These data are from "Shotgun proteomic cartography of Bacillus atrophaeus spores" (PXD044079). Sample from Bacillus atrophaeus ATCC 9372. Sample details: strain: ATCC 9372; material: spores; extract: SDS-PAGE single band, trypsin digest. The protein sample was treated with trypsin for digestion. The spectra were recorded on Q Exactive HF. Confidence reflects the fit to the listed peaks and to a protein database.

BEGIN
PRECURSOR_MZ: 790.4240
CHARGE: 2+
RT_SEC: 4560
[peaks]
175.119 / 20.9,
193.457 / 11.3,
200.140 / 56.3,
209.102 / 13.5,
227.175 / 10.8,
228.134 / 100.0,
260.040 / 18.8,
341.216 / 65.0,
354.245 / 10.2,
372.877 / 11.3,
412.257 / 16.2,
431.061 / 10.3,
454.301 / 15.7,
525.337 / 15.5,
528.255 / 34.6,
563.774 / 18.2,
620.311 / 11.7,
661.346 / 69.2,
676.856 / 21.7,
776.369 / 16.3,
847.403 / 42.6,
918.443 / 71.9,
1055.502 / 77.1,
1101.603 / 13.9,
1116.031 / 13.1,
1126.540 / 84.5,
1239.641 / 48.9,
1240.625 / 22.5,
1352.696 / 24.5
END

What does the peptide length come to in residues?
15 residues in total.

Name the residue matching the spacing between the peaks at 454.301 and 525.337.
Observed difference: 71.036. Matching residue: alanine (A). Residue mass: 71.037.

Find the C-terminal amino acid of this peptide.
R, that is, arginine.

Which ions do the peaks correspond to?
ion	m/z
y(1)	175.12
a(2)	200.14
internal AH	209.10
internal II	227.18
b(2)	228.13
b(3)	341.22
b(4)	454.30
b(5)	525.34
y(10)++	528.26
y(11)++	563.77
y(12)++	620.31
y(6)	661.35
y(13)++	676.86
y(7)	776.37
y(8)	847.40
y(9)	918.44
y(10)	1055.50
y(11)	1126.54
y(13)	1352.70

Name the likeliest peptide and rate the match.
{"NIIIAHAADGANMLR": 0.99}

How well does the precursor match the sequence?
The calculated m/z comes out at 790.4223, for an error of +2.2 ppm.

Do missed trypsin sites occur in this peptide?
None present.